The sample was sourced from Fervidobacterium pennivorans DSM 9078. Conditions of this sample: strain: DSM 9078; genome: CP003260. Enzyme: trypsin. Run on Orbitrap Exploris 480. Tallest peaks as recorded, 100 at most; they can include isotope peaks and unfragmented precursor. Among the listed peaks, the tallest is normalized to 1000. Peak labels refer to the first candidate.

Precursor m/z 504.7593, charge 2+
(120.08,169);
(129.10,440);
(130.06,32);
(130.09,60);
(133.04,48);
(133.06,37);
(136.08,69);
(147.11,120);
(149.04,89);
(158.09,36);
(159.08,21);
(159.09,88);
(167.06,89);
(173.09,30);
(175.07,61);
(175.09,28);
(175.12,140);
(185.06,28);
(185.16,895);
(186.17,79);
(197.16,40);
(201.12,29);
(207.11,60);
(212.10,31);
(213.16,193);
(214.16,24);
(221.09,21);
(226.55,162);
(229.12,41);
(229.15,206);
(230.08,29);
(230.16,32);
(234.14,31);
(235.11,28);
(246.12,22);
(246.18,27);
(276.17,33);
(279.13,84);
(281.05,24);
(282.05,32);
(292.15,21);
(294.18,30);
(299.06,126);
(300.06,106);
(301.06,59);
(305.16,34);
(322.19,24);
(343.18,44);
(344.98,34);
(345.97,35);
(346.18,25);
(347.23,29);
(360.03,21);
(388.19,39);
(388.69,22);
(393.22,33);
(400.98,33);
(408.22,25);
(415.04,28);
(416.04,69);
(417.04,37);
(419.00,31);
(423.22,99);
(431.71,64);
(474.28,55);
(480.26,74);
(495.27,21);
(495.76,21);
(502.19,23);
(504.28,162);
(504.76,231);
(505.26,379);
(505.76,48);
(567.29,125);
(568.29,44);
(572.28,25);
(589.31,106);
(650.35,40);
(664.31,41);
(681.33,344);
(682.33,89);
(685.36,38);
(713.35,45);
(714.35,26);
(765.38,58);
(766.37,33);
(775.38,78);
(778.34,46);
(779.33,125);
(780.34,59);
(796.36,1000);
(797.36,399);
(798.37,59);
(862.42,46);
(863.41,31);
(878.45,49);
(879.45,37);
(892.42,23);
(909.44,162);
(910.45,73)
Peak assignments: 175.12 (y1) | 322.19 (y2) | 393.22 (y3) | 480.26 (y4) | 567.29 (y5) | 681.33 (y6) | 796.36 (y7) | 909.44 (y8) | 213.16 (b2) | 158.09 (y1-NH3) | 305.16 (y2-NH3) | 664.31 (y6-NH3) | 778.34 (y7-H2O) | 779.33 (y7-NH3) | 892.42 (y8-NH3) | 185.16 (a2) | 504.76 (precursor 2+) | 159.08 (internal SA) | 175.07 (internal SS) | 201.12 (internal ID-CO) | 229.12 (internal ID) | 230.08 (internal DN) | 120.08 (imm F) | 186.17 (a2 iso1) | 214.16 (b2 iso1) | 568.29 (y5 iso1) | 682.33 (y6 iso1) | 780.34 (y7-NH3 iso1) | 797.36 (y7 iso1) | 798.37 (y7 iso2) | 910.45 (y8 iso1)
Interpretation: VIDNSSAFR [near certain, 99%]
Chemical formula: C43H69N13O15
Calculated monoisotopic mass: 1007.5036 Da
Precursor error: +0.4 ppm
Intensity explained: 52%
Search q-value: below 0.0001
Taxon: Fervidobacterium pennivorans
Cleavage: one end was not made by the enzyme
Order not shown by the fragments: none